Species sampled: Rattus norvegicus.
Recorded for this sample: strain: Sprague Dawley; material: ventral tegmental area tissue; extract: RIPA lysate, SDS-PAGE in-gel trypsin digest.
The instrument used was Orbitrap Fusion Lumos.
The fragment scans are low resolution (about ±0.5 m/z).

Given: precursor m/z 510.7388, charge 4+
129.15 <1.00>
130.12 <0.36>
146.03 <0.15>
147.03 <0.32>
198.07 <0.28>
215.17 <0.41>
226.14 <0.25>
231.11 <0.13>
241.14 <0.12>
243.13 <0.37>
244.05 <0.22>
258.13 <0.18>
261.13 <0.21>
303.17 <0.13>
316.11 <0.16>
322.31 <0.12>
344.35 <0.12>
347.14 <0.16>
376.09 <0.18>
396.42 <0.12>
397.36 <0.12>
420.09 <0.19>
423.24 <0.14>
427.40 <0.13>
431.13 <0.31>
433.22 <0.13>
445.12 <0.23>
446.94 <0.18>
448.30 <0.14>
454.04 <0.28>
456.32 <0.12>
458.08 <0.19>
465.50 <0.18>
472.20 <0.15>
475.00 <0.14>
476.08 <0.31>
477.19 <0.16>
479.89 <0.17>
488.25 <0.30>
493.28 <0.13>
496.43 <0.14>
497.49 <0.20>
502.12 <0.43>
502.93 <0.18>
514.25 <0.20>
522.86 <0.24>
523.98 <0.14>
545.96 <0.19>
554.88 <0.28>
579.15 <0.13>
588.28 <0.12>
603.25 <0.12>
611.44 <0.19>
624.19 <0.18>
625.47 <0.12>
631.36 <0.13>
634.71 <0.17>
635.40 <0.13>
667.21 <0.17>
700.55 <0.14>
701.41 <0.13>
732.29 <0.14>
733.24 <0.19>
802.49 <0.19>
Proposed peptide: IEEGM[Oxidation]DQINKDM[Oxidation]KEAEK (99%)
Mods: oxidation on M5 and oxidation on M12 | Calculated mass: 2038.9187 Da | Intensity explained: 26% | Protein: Synaptosomal-associated protein 25 (Snap25, P60881) | Residues: 60-76 | Species: Rattus norvegicus | Neutral mass: 2038.926 Da
Labelled peaks: y1 147.03, y3 347.14, y4 476.08, y9++ 554.88, y10++ 611.44, b2 243.13, y1-H2O 129.15, y2-H2O 258.13, a2 215.17, y6-H2O or y12++ 733.24